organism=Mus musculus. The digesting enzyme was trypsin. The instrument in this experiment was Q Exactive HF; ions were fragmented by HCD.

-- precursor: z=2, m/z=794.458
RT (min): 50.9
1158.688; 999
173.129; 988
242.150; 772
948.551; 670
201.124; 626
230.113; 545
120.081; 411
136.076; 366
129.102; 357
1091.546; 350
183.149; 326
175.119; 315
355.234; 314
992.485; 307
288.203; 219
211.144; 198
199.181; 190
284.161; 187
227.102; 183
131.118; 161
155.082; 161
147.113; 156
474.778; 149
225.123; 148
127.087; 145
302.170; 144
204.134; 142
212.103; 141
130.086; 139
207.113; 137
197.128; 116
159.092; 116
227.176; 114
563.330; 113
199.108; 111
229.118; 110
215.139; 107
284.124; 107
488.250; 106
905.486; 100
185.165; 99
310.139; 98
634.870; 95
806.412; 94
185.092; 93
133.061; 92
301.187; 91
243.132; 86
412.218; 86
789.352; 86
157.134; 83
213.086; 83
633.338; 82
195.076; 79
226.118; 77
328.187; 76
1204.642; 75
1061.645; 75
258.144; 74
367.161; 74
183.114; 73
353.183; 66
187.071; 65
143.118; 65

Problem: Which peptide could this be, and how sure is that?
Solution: SITQPLPSSYLIIR
Match confidence: 0.99
Competing matches: none close

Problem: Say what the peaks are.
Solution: 136.076 is imm. Y; 173.129 is a(2); 175.119 is y(1); 183.114 is b(2)-H2O; 201.124 is b(2); 284.161 is b(3)-H2O; 288.203 is y(2); 302.170 is b(3); 412.218 is b(4)-H2O; 474.778 is y(8)++; 634.870 is y(11)-H2O++; 948.551 is y(8); 1061.645 is y(9); 1158.688 is y(10)

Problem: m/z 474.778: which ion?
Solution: m/z 474.778 = y(8)++; the last 8 residues (PSSYLIIR), charge 2+.

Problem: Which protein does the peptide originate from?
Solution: Oxysterol-binding protein-related protein 8 (Osbpl8, B9EJ86), residues 233 to 246.